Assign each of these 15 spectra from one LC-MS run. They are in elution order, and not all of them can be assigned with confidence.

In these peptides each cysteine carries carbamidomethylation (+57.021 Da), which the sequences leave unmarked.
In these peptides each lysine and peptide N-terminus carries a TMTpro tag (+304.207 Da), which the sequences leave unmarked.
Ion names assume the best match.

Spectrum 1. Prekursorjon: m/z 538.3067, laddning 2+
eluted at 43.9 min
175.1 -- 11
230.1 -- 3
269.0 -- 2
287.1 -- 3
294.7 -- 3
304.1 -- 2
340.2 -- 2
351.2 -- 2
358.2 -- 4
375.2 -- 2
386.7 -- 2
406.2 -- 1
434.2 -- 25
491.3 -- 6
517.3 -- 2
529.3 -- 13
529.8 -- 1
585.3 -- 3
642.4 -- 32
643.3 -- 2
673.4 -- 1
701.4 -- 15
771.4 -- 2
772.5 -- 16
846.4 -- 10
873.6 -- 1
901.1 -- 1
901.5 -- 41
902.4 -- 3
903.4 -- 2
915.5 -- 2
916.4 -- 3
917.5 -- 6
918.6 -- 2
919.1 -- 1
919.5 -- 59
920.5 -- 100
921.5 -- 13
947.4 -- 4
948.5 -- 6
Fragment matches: 175.1 (y(1) +R), 304.1 (y(2) +E), 375.2 (y(3) +A), 585.3 (y(5) +PL), 642.4 (y(6) +G), 434.2 (b(1) +E), 491.3 (b(2) +G), 701.4 (b(4) +PL), 772.5 (b(5) +A), 901.5 (b(6) +E), 287.1 (y(2)-NH3), 358.2 (y(3)-NH3), 406.2 (a(1)), 529.3 (parent-H2O++), 643.3 (y(6) M+1), 902.4 (b(6) M+1)
Potential peptides:
* EGPLAER | possible
* EGPIAER | possible
I/L variants: identical fragment masses.
Measured neutral mass: 1074.599 Da

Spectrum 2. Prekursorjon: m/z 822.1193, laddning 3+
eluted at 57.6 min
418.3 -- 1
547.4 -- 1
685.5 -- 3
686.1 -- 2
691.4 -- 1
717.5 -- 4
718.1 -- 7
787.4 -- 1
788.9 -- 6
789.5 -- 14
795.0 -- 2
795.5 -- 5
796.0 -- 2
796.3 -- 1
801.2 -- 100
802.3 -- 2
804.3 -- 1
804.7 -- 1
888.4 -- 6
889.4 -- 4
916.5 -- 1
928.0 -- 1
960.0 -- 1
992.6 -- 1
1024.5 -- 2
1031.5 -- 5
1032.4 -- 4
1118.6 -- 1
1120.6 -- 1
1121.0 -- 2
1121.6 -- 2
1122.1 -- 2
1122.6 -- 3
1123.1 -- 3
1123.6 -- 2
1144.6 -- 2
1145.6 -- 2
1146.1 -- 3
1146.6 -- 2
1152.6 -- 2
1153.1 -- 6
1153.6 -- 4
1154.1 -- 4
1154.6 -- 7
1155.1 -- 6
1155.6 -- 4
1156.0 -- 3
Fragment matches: 888.4 (y(8)), 1031.5 (b(8)), 788.9 (b(10)++ +IK), 1145.6 (b(17)++), 889.4 (y(8) M+1), 1032.4 (b(8) M+1)
Potential peptides:
* IESGPGADIKPGNNM[+15.9949]ALR | confident
Backbone bonds with an ion: 3 of 17
From protein: Large ribosomal subunit protein uL2 (rplB, A0A291QE81)
Species: Streptomyces formicae
Measured neutral mass: 2463.336 Da

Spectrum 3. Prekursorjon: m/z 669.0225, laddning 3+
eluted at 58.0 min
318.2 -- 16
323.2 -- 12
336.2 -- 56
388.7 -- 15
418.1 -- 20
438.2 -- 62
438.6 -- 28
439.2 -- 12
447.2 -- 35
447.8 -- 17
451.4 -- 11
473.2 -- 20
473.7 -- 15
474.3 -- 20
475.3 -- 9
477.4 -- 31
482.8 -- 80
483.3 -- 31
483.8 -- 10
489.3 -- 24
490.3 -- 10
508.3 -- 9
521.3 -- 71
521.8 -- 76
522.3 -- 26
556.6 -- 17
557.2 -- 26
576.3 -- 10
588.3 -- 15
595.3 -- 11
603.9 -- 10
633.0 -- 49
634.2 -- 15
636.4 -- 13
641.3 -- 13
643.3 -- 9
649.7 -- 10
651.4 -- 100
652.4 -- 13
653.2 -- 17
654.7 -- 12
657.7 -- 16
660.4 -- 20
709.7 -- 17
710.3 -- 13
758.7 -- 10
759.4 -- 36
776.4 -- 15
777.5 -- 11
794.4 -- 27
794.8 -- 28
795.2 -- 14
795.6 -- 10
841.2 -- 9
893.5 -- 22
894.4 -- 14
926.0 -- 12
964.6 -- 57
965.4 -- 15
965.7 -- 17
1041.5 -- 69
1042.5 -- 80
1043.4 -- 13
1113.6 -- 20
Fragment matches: 418.1 (y(4)), 489.3 (y(5) +A), 588.3 (y(6) +V), 473.2 (y(10)++), 1041.5 (y(11) +P), 521.3 (y(11)++), 636.4 (b(3) +TET), 794.4 (b(5) +GT), 893.5 (b(6) +V), 964.6 (b(7) +A), 482.8 (b(7)++), 709.7 (b(12)++), 759.4 (b(13)++ +V), 776.4 (b(5)-H2O), 490.3 (y(5) M+1), 894.4 (b(6) M+1), 965.4 (b(7) M+1)
Potential peptides:
* TETGTVAPGDALVADGAR | probable
Backbone bonds with an ion: 8 of 17
From protein: Peptidoglycan binding domain 1 (KY5_7458, A0A291QLT2)
Species: Streptomyces formicae
Measured neutral mass: 2004.046 Da

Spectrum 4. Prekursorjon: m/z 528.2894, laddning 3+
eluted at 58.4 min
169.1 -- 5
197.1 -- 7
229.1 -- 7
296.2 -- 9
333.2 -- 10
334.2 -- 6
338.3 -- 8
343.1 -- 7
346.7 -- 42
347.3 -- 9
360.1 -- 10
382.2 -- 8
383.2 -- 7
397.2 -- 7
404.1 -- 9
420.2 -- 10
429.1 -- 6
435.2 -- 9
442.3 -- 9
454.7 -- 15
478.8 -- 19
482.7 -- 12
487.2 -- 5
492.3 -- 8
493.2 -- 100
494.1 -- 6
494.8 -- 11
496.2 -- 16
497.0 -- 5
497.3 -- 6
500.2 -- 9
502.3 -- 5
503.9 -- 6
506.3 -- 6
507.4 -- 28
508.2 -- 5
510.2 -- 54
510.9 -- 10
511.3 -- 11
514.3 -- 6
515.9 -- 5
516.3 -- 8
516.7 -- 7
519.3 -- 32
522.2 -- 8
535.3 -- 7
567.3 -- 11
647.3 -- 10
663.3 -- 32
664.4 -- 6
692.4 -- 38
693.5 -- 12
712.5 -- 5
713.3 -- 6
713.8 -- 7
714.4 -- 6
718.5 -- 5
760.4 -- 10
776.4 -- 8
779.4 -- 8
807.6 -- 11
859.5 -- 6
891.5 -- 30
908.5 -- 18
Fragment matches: 496.2 (y(4)), 692.4 (y(6) +PV), 346.7 (y(6)++), 807.6 (y(7) +D), 404.1 (y(7)++), 420.2 (b(1) +D), 535.3 (b(2) +D), 663.3 (b(3) +Q), 776.4 (b(4) +L), 891.5 (b(5) +D), 494.8 (b(6)++ +P), 664.4 (b(3) M+1), 693.5 (y(6) M+1)
Potential peptides:
* DDQLDPVLHAR | confident
Backbone bonds with an ion: 7 of 10
From protein: Pseudouridine-5'-phosphate glycosidase (psuG, A0A291Q5A5)
Species: Streptomyces formicae
Measured neutral mass: 1581.846 Da

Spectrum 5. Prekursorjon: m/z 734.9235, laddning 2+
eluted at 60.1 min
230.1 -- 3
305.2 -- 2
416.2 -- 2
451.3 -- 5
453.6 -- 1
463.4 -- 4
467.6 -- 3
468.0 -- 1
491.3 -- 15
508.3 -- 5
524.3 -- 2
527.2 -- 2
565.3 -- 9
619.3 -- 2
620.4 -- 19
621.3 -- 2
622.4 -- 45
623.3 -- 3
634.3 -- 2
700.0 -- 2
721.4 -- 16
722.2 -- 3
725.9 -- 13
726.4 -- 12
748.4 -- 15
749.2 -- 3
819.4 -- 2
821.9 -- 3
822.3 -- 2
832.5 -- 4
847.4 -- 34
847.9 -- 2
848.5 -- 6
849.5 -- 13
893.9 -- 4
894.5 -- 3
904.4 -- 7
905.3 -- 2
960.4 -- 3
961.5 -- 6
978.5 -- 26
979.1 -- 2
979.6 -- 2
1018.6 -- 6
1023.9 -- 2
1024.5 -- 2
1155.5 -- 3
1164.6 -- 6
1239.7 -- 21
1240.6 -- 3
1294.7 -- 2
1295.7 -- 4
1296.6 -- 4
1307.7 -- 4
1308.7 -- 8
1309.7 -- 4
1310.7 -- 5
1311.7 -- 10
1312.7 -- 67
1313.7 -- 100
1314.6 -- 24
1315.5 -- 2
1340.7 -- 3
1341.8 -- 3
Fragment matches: 451.3 (y(1) +K), 508.3 (y(2) +G), 565.3 (y(3) +G), 622.4 (y(4) +G), 721.4 (y(5) +V), 849.5 (y(6) +Q), 978.5 (y(7) +E), 491.3 (b(1) +W), 620.4 (b(2) +E), 748.4 (b(3) +Q), 847.4 (b(4) +V), 904.4 (b(5) +G), 1018.6 (b(7) +GG), 832.5 (y(6)-NH3), 960.4 (y(7)-H2O), 463.4 (a(1)), 725.9 (parent-H2O++), 621.3 (b(2) M+1), 623.3 (y(4) M+1), 749.2 (b(3) M+1), 905.3 (b(5) M+1)
Potential peptides:
* WEQVGGGK | confident
Backbone bonds with an ion: 7 of 7
From protein: Glycosyl hydrolase (KY5_7052c, A0A291QJS6)
Species: Streptomyces formicae
Measured neutral mass: 1467.832 Da

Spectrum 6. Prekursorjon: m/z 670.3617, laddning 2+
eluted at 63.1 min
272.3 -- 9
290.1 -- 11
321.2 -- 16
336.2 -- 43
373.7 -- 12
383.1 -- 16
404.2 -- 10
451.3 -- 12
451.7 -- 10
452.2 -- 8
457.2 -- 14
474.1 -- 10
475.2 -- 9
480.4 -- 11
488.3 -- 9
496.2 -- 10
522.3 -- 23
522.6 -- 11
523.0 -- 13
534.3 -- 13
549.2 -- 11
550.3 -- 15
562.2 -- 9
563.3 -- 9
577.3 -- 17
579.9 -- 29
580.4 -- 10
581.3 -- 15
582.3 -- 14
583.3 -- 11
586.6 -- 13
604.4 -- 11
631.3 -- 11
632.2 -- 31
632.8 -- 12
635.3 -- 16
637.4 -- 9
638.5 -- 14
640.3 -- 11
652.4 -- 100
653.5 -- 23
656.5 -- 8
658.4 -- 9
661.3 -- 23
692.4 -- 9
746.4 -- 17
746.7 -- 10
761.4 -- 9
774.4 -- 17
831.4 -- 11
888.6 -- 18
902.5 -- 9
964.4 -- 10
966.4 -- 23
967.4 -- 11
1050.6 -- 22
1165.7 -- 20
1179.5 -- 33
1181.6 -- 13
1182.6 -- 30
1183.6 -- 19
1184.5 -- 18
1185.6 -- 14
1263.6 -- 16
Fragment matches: 290.1 (y(2) +DR), 964.4 (y(8)), 604.4 (b(3) +AEV), 774.4 (b(5) +AV), 1050.6 (b(7) +FE), 1165.7 (b(8) +D), 661.3 (parent-H2O++)
Potential peptides:
* AEVAVFEDR | probable
Backbone bonds with an ion: 5 of 8
From protein: UDP-N-acetylmuramoyl-L-alanyl-D-glutamate--2,6-diaminopimelate ligase (murE, A0A291Q6H7)
Species: Streptomyces formicae
Measured neutral mass: 1338.709 Da

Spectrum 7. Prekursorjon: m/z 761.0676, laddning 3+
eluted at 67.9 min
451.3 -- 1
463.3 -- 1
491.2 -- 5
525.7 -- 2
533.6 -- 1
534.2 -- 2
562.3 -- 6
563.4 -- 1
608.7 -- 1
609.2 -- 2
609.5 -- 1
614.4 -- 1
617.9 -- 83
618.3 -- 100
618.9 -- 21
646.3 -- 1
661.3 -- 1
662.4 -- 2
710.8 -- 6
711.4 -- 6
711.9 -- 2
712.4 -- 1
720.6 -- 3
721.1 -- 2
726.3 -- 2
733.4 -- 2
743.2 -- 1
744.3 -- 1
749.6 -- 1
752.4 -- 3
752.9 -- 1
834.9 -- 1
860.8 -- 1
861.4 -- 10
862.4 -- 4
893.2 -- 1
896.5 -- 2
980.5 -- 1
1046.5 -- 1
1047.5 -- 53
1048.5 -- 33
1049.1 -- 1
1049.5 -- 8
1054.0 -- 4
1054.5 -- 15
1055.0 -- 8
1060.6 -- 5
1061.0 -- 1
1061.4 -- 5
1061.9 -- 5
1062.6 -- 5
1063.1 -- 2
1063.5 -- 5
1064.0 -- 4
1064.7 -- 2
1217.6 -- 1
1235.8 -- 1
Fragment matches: 618.3 (y(11)++), 710.8 (y(13)++ +AD), 491.2 (b(1) +W), 562.3 (b(2) +A), 861.4 (b(5) +PSD), 1047.5 (b(7) +AD), 1054.5 (b(17)++), 752.4 (y(6)-NH3), 563.4 (b(2) M+1), 862.4 (b(5) M+1), 1048.5 (b(7) M+1)
Potential peptides:
* WAPSDADPAPAERPLLDR | probable
Backbone bonds with an ion: 5 of 17
From protein: Isoleucine--tRNA ligase (ileS, A0A291Q6K4)
Species: Streptomyces formicae
Measured neutral mass: 2280.181 Da

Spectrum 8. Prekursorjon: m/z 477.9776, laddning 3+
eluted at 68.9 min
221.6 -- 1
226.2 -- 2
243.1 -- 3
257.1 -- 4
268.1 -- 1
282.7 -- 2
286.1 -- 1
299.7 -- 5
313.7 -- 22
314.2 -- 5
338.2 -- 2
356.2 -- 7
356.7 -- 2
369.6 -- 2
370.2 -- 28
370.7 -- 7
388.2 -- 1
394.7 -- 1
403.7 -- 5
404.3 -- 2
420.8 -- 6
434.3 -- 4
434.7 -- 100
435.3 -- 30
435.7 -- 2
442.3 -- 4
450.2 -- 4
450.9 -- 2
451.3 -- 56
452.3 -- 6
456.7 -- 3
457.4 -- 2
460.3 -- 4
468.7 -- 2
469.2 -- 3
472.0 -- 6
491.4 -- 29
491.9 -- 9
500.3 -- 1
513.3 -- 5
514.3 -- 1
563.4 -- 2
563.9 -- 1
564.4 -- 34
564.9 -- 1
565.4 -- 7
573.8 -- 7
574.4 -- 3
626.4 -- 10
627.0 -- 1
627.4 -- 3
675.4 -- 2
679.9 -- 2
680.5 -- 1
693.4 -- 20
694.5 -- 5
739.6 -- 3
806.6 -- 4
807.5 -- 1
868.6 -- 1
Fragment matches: 451.3 (y(1) +K), 564.4 (y(2) +L), 282.7 (y(2)++), 693.4 (y(3) +E), 806.6 (y(4) +L), 403.7 (y(4)++), 460.3 (y(5)++ +L), 442.3 (b(1) +H), 513.3 (b(2) +A), 626.4 (b(3) +L), 313.7 (b(3)++), 739.6 (b(4) +L), 370.2 (b(4)++), 434.7 (b(5)++ +E), 491.4 (b(6)++ +L), 434.3 (y(1)-NH3), 452.3 (y(1) M+1), 514.3 (b(2) M+1), 694.5 (y(3) M+1), 807.5 (y(4) M+1)
Potential peptides:
* HALLELK | confident
Backbone bonds with an ion: 6 of 6
Measured neutral mass: 1430.911 Da

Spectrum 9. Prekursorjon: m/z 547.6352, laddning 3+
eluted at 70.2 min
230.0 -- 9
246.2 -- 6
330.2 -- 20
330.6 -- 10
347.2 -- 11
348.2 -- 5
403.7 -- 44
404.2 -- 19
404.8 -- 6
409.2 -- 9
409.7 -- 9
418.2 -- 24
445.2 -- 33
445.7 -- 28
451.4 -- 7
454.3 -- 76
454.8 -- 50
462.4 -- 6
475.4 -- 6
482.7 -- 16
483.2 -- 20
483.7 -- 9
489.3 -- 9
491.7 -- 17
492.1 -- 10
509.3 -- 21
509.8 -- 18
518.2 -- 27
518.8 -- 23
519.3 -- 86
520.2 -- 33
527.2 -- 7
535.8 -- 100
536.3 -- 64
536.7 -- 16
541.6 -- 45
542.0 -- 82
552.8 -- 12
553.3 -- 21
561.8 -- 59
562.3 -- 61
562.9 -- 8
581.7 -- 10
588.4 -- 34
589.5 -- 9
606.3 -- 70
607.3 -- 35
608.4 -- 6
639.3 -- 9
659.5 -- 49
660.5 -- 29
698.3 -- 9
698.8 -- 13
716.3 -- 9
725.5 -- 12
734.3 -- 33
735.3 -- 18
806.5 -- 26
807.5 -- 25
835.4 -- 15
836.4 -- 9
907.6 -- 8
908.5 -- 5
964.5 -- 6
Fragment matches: 246.2 (y(2) +AR), 347.2 (y(3) +T), 462.4 (y(4) +D), 519.3 (y(5) +G), 606.3 (y(6) +S), 734.3 (y(7) +Q), 835.4 (y(8) +T), 418.2 (y(8)++), 491.7 (y(9)++ +F), 527.2 (y(10)++ +A), 489.3 (b(2) +AL), 588.4 (b(3) +V), 659.5 (b(4) +A), 806.5 (b(5) +F), 907.6 (b(6) +T), 454.3 (b(6)++), 562.3 (b(8)++ +QS), 698.3 (b(11)++ +GDT), 716.3 (y(7)-H2O), 964.5 (y(9)-H2O), 509.3 (b(7)-H2O++), 552.8 (b(8)-H2O++), 330.2 (y(3)-NH3 or b(4)++), 445.2 (b(6)-H2O++ or y(4)-NH3), 518.2 (b(7)++ or y(10)-H2O++), 541.6 (parent-H2O+++), 520.2 (y(5) M+1), 589.5 (b(3) M+1), 607.3 (y(6) M+1), 735.3 (y(7) M+1), 836.4 (y(8) M+1), 908.5 (b(6) M+1)
Potential peptides:
* ALVAFTQSGDTAR | confident
Backbone bonds with an ion: 10 of 12
From protein: Pyruvate kinase (KY5_5549c, A0A291QGB3)
Species: Streptomyces formicae
Measured neutral mass: 1639.884 Da

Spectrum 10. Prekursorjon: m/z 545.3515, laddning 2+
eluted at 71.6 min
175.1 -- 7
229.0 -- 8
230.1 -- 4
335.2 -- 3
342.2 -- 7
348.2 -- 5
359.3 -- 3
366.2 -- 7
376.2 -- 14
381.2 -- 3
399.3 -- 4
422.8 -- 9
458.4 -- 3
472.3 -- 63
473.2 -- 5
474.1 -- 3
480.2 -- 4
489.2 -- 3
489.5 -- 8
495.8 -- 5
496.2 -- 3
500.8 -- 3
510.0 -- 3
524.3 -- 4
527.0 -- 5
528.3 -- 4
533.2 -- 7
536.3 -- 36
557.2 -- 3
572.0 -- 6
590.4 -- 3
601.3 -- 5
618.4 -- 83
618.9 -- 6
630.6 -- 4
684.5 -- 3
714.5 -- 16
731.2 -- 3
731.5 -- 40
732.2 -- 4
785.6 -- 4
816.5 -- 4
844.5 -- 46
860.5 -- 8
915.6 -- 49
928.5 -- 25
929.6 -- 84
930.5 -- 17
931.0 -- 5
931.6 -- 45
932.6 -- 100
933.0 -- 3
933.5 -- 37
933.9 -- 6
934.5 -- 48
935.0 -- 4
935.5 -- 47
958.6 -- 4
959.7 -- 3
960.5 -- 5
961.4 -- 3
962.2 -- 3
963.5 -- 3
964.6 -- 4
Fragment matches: 175.1 (y(1) +R), 359.3 (y(3) +LA), 472.3 (y(4) +L), 601.3 (y(5) +E), 714.5 (y(6) +I), 376.2 (b(1) +A), 489.5 (b(2) +I), 618.4 (b(3) +E), 731.5 (b(4) +L), 844.5 (b(5) +L), 915.6 (b(6) +A), 229.0 (y(2)-NH3), 342.2 (y(3)-NH3), 348.2 (a(1)), 590.4 (a(3)), 816.5 (a(5)), 536.3 (parent-H2O++), 473.2 (y(4) M+1)
Potential peptides:
* AIELLAR | likely
* AIEILAR | unlikely
I/L variants: identical fragment masses.
Measured neutral mass: 1088.688 Da

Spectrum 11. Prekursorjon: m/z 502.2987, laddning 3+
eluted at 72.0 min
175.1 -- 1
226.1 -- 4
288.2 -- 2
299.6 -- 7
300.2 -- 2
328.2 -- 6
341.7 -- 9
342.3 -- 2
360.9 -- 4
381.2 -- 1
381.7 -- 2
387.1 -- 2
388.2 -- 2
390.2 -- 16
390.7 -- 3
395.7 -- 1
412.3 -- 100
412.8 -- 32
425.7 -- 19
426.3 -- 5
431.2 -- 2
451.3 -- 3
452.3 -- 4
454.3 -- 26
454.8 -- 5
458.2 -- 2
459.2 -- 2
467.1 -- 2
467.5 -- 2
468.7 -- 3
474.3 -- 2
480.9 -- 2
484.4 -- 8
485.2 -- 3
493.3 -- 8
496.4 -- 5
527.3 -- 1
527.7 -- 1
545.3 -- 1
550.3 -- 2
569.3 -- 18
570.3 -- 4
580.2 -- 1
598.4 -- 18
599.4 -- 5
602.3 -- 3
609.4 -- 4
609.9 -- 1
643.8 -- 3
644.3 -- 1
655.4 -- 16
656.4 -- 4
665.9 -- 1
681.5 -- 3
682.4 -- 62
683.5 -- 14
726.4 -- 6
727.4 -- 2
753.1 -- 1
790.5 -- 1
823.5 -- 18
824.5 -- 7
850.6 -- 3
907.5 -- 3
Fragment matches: 598.4 (y(5)), 299.6 (y(5)++), 655.4 (y(6) +G), 328.2 (y(6)++), 726.4 (y(7) +A), 823.5 (y(8) +P), 412.3 (y(8)++), 468.7 (y(9)++ +L), 569.3 (b(2) +TY), 682.4 (b(3) +L), 341.7 (b(3)++), 390.2 (b(4)++ +P), 850.6 (b(5) +A), 425.7 (b(5)++), 907.5 (b(6) +G), 454.3 (b(6)++), 609.4 (b(9)++ +PNV), 484.4 (y(4)-NH3), 570.3 (b(2) M+1), 599.4 (y(5) M+1), 656.4 (y(6) M+1), 683.5 (b(3) M+1), 727.4 (y(7) M+1), 824.5 (y(8) M+1)
Potential peptides:
* TYLPAGPNVLR | confident
Backbone bonds with an ion: 6 of 10
From protein: Uracil-DNA glycosylase (ung, A0A291Q3C2)
Species: Streptomyces formicae
Measured neutral mass: 1503.874 Da

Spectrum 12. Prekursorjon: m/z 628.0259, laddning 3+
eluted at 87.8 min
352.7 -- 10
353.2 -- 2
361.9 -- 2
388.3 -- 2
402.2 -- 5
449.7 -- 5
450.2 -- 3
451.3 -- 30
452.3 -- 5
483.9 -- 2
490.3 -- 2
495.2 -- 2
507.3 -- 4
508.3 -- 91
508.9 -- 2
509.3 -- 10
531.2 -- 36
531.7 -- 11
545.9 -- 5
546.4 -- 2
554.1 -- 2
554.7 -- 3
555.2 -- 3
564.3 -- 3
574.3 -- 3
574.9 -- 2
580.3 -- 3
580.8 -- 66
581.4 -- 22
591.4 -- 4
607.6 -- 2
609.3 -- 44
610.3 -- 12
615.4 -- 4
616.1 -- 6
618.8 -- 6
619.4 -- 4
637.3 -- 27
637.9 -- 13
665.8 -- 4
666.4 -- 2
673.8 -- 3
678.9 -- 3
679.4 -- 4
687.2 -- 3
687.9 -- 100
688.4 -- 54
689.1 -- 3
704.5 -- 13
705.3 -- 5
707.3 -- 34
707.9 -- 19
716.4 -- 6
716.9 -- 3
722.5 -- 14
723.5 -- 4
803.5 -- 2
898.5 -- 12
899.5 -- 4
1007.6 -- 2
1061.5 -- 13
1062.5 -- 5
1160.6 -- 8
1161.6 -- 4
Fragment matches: 451.3 (y(1) +K), 508.3 (y(2) +G), 609.3 (y(3) +T), 722.5 (y(4) +L), 707.9 (y(10)++), 615.4 (b(2) +YF), 898.5 (b(5) +PGE), 449.7 (b(5)++), 1061.5 (b(6) +Y), 531.2 (b(6)++), 1160.6 (b(7) +V), 580.8 (b(7)++), 637.3 (b(8)++ +L), 687.9 (b(9)++ +T), 716.4 (b(10)++ +G), 490.3 (y(2)-H2O), 591.4 (y(3)-H2O), 704.5 (y(4)-H2O), 678.9 (b(9)-H2O++), 707.3 (b(10)-H2O++), 452.3 (y(1) M+1), 610.3 (y(3) M+1), 705.3 (y(4)-H2O M+1), 723.5 (y(4) M+1), 899.5 (b(5) M+1), 1062.5 (b(6) M+1), 1161.6 (b(7) M+1)
Potential peptides:
* YFPGEYVLTGK | confident
Backbone bonds with an ion: 8 of 10
From protein: Putative penicillin acylase (KY5_1558c, A0A291Q500)
Species: Streptomyces formicae
Measured neutral mass: 1881.056 Da

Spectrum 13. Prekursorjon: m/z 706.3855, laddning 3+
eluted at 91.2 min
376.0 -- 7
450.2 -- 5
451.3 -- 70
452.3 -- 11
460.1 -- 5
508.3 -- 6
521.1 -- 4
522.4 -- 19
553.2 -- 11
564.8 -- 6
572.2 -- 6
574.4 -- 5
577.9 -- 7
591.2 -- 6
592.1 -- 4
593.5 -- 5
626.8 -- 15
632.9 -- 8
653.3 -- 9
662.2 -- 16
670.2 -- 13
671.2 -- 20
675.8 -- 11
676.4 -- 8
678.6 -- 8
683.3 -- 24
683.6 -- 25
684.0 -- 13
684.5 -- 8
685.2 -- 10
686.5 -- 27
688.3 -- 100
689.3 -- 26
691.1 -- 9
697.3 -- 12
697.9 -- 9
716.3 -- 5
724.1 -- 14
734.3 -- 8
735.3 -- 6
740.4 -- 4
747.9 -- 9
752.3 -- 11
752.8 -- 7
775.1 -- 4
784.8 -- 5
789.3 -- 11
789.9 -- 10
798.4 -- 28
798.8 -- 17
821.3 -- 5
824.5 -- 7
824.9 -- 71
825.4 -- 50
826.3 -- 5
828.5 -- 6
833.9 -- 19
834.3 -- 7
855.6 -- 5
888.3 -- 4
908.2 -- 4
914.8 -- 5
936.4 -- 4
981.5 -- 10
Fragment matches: 451.3 (y(1) +K), 522.4 (y(2) +A), 752.3 (y(4) +ET), 574.4 (b(3) +APT), 553.2 (b(7)++), 626.8 (b(8)++ +F), 683.6 (b(9)++ +I), 747.9 (b(10)++ +E), 798.4 (b(11)++ +T), 833.9 (b(12)++ +A), 824.9 (b(12)-H2O++), 452.3 (y(1) M+1)
Potential peptides:
* APTTWDEFIETAK | probable
Backbone bonds with an ion: 7 of 12
From protein: Maltose/maltodextrin ABC transporter, substrate binding periplasmic protein MalE (KY5_2223, A0A291Q685)
Species: Streptomyces formicae
Measured neutral mass: 2116.135 Da

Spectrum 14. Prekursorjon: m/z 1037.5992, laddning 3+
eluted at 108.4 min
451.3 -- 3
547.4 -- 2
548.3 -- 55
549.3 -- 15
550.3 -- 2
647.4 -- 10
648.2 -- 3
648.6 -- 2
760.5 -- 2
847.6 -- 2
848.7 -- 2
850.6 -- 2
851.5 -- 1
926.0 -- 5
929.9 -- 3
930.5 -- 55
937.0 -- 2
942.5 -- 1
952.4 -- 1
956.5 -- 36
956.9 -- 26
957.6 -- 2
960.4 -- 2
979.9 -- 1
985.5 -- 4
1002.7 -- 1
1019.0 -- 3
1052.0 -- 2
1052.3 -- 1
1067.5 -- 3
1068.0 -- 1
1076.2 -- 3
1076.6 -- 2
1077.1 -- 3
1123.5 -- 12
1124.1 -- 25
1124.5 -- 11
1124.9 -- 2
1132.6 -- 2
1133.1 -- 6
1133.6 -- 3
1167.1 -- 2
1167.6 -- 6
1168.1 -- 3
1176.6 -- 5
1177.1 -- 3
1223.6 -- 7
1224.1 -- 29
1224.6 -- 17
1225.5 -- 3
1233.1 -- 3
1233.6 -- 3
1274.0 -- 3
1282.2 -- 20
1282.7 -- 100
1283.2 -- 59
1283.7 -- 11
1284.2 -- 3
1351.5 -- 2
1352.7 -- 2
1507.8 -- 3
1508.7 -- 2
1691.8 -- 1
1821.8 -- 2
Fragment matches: 451.3 (y(1) +K), 548.3 (y(2) +P), 647.4 (y(3) +V), 760.5 (y(4) +L), 847.6 (y(5) +S), 937.0 (y(15)++), 850.6 (b(5)), 1507.8 (b(12)), 1076.2 (b(18)++), 1133.1 (b(19)++ +L), 1282.7 (b(22)++ +SLV), 1223.6 (b(21)-H2O++), 1123.5 (b(8) or b(19)-H2O++), 549.3 (y(2) M+1), 848.7 (y(5) M+1), 851.5 (b(5) M+1), 1508.7 (b(12) M+1)
Potential peptides:
* YGILVGDTDLGVALETQTLSLVPK | probable
Backbone bonds with an ion: 9 of 23
From protein: Aminopeptidase N (KY5_1178, A0A291Q3X4)
Species: Streptomyces formicae
Measured neutral mass: 3109.776 Da

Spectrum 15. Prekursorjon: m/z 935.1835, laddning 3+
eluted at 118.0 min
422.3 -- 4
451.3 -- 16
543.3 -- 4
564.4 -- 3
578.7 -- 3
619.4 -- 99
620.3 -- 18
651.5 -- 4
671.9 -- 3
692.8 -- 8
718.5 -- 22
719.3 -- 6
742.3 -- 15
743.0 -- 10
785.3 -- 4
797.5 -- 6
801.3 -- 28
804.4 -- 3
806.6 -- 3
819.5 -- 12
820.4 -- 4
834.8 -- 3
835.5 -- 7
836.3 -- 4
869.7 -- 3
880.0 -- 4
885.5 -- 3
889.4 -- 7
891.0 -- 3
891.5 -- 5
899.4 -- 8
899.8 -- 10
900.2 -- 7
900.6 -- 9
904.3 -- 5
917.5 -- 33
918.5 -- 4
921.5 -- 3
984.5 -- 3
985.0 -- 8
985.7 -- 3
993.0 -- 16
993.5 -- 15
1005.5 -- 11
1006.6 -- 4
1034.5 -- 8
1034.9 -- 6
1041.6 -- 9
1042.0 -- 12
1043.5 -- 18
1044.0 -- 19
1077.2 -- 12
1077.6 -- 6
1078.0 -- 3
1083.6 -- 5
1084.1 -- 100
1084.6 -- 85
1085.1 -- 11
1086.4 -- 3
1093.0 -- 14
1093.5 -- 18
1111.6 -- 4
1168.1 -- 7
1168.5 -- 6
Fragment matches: 451.3 (y(3) +YLR), 619.4 (y(5) +PA), 718.5 (y(6) +V), 819.5 (y(7) +T), 1005.5 (y(8) +W), 885.5 (b(5)), 742.3 (b(11)++), 899.8 (b(14)++ +SDL), 993.0 (b(15)++ +W), 1044.0 (b(16)++ +T), 1093.5 (b(17)++ +V), 1084.1 (b(17)-H2O++), 620.3 (y(5) M+1), 719.3 (y(6) M+1), 820.4 (y(7) M+1), 1006.6 (y(8) M+1)
Potential peptides:
* AWPLLEAADLVSDLWTVPAYLR | probable
Backbone bonds with an ion: 7 of 21
From protein: Superfamily I DNA and RNA helicase (KY5_0225c, A0A291Q149)
Species: Streptomyces formicae
Measured neutral mass: 2802.529 Da

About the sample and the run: The biological source of the sample is Streptomyces formicae. The sample: material: whole-cell biomass; medium: SFM agar; time: 5 days growth. Proteins were subjected to digestion with trypsin. Acquired on Orbitrap Eclipse with CID. The fragment scans are low resolution (about ±0.5 m/z).